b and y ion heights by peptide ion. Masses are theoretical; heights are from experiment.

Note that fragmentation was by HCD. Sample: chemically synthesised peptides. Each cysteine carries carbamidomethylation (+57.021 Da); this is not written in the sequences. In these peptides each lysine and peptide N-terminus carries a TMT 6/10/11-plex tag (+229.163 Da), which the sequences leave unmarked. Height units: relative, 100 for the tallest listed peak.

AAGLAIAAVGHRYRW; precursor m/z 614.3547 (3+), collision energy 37
205.097 [5] [y1]
301.207 [13] [b1]
361.198 [3] [y2]
372.244 [6] [b2]
409.214 [3] [y5(2+)]
429.266 [18] [b3]
437.725 [2] [y6(2+)]
487.259 [4] [y7(2+)]
522.778 [4] [y8(2+)]
524.262 [7] [y3]
542.350 [38] [b4]
558.297 [4] [y9(2+)]
613.387 [100] [b5]
614.839 [97] [y10(2+)]
650.357 [2] [y11(2+)]
659.401 [5] [b12(2+)]
680.363 [2] [y4]
726.471 [21] [b6]
735.410 [7] [y13(2+)]
770.928 [9] [y14(2+)]
797.508 [13] [b7]
868.545 [12] [b8]
874.443 [3] [y6]
1024.635 [2] [b10]

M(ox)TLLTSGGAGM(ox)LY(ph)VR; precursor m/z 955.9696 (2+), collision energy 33
175.119 [100] [y1]
274.187 [19] [y2]
377.206 [62] [b1]
478.253 [33] [b2]
517.217 [16] [y3]
591.337 [57] [b3]
630.301 [17] [y4]
704.421 [51] [b4]
777.336 [3] [y5]
805.469 [30] [b5]
834.358 [14] [y6]
905.395 [7] [y7]
949.523 [9] [b7]
962.417 [9] [y8]
1006.544 [7] [b8]
1019.438 [20] [y9]
1077.581 [11] [b9]
1106.470 [24] [y10]
1134.603 [6] [b10]
1207.518 [29] [y11]
1281.638 [4] [b11]
1320.602 [17] [y12]
1433.686 [14] [y13]
1534.734 [13] [y14]

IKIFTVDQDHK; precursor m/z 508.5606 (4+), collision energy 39
257.171 [45] [y2(2+)]
314.684 [9] [y3(2+)]
343.254 [12] [b1]
350.760 [29] [b2(2+)]
376.276 [100] [y1]
378.714 [2] [y4(2+)]
407.302 [43] [b3(2+)]
436.227 [4] [y5(2+)]
480.836 [56] [b4(2+)]
485.761 [1] [y6(2+)]
513.335 [53] [y2]
531.360 [56] [b5(2+)]
552.656 [1] [b10(3+)]
580.894 [13] [b6(2+)]
628.362 [13] [y3]
638.407 [63] [b7(2+)]
700.512 [4] [b2]
702.437 [5] [b8(2+)]
756.420 [5] [y4]
759.950 [15] [b9(2+)]
813.596 [2] [b3]
871.447 [6] [y5]
960.665 [3] [b4]
970.516 [2] [y6]
1061.712 [2] [b5]
1071.563 [2] [y7]
1218.632 [1] [y8]
1275.808 [2] [b7]

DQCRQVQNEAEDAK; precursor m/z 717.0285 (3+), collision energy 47
345.197 [80] [b1]
376.276 [49] [y1]
395.197 [32] [b4(2+)]
447.313 [100] [y2]
459.227 [12] [b5(2+)]
473.256 [47] [b2]
508.761 [5] [b6(2+)]
562.340 [24] [y3]
572.790 [12] [b7(2+)]
616.820 [2] [y9(2+)]
629.812 [15] [b8(2+)]
633.286 [25] [b3]
680.849 [11] [y10(2+)]
691.382 [13] [y4]
694.333 [11] [b9(2+)]
729.852 [4] [b10(2+)]
762.419 [13] [y5]
789.388 [14] [b4]
794.373 [3] [b11(2+)]
851.886 [5] [b12(2+)]
891.462 [5] [y6]
902.944 [2] [y13(2+)]
917.446 [2] [b5]
1005.505 [4] [y7]
1016.514 [5] [b6]

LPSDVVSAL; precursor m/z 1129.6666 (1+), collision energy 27
343.254 [85] [b1]
389.239 [1] [y4]
440.307 [3] [b2]
488.308 [1] [y5]
527.339 [7] [b3]
642.366 [99] [b4]
741.434 [63] [b5]
787.420 [68] [y8]
840.503 [100] [b6]
927.535 [47] [b7]
998.572 [64] [b8]

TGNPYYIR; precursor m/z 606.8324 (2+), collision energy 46
175.119 [40] [y1]
288.203 [5] [y2]
331.218 [7] [b1]
388.239 [11] [b2]
451.266 [3] [y3]
502.282 [100] [b3]
599.335 [8] [b4]
614.330 [2] [y4]
711.382 [10] [y5]
762.398 [14] [b5]
825.425 [1] [y6]
882.447 [5] [y7]
925.462 [2] [b6]

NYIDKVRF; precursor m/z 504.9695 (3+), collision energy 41
166.086 [34] [y1]
322.187 [15] [y2]
344.213 [72] [b1]
389.760 [40] [y4(2+)]
507.276 [98] [b2]
546.826 [65] [b5(2+)]
585.348 [14] [y7(2+)]
596.361 [33] [b6(2+)]
620.361 [28] [b3]
735.387 [100] [b4]
778.514 [11] [y4]
893.541 [13] [y5]

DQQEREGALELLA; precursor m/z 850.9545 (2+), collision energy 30
203.139 [9] [y2]
316.223 [1] [y3]
345.197 [23] [b1]
445.266 [1] [y4]
473.256 [4] [b2]
508.254 [6] [b6(2+)]
536.765 [2] [b7(2+)]
572.283 [7] [b8(2+)]
601.314 [4] [b3]
614.830 [5] [y11(2+)]
628.825 [10] [b9(2+)]
693.347 [100] [b10(2+)]
730.357 [6] [b4]
749.889 [85] [b11(2+)]
806.431 [67] [b12(2+)]
815.451 [14] [y8]
971.552 [4] [y9]
1228.653 [2] [y11]
1256.643 [2] [b9]
1356.712 [5] [y12]
1385.686 [4] [b10]
1498.770 [2] [b11]

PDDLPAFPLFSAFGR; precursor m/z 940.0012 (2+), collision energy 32
175.119 [12] [y1]
232.140 [4] [y2]
442.250 [29] [b2]
450.246 [2] [y4]
537.278 [4] [y5]
557.277 [100] [b3]
670.361 [25] [b4]
684.346 [3] [y6]
767.414 [3] [b5]
838.451 [10] [b6]
894.483 [16] [y8]
985.519 [28] [b7]
1041.552 [5] [y9]
1112.589 [4] [y10]
1195.656 [5] [b9]
1209.641 [54] [y11]
1322.726 [62] [y12]
1342.724 [5] [b10]
1437.753 [21] [y13]
1704.883 [5] [b14]

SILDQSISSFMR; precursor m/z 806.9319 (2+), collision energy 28
175.119 [19] [y1]
317.202 [23] [b1]
430.286 [28] [b2]
453.228 [3] [y3]
540.260 [4] [y4]
543.370 [19] [b3]
627.292 [8] [y5]
658.397 [100] [b4]
740.376 [5] [y6]
786.456 [14] [b5]
827.408 [9] [y7]
873.488 [11] [b6]
955.467 [76] [y8]
986.572 [10] [b7]
1070.494 [17] [y9]
1073.604 [4] [b8]
1160.636 [5] [b9]
1183.578 [20] [y10]
1296.662 [9] [y11]
1307.704 [5] [b10]
1438.745 [7] [b11]

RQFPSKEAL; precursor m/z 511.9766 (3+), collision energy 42
132.102 [57] [y1]
193.639 [54] [b1(2+)]
203.139 [30] [y2]
257.669 [84] [b2(2+)]
331.203 [27] [b3(2+)]
379.729 [27] [b4(2+)]
386.271 [97] [b1]
423.245 [24] [b5(2+)]
437.266 [19] [y6(2+)]
514.330 [16] [b2]
574.829 [41] [y8(2+)]
661.398 [30] [b3]
666.395 [30] [b7(2+)]
758.451 [16] [b4]
776.472 [68] [y5]
845.483 [46] [b5]
873.524 [100] [y6]
1020.593 [19] [y7]

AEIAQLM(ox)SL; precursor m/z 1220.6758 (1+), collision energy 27
301.207 [8] [b1]
366.169 [4] [y3]
430.250 [28] [b2]
479.253 [3] [y4]
543.334 [53] [b3]
607.312 [2] [y5]
614.371 [62] [b4]
678.349 [3] [y6]
742.430 [100] [b5]
791.433 [3] [y7]
855.514 [99] [b6]
920.476 [2] [y8]
1002.549 [41] [b7]
1089.581 [22] [b8]

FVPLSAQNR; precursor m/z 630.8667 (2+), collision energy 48
175.119 [36] [y1]
289.162 [7] [y2]
377.239 [100] [b1]
417.220 [4] [y3]
476.307 [67] [b2]
488.258 [5] [y4]
573.360 [3] [b3]
575.290 [7] [y5]
686.444 [8] [b4]
688.374 [3] [y6]
773.476 [5] [b5]
785.426 [17] [y7]
884.495 [4] [y8]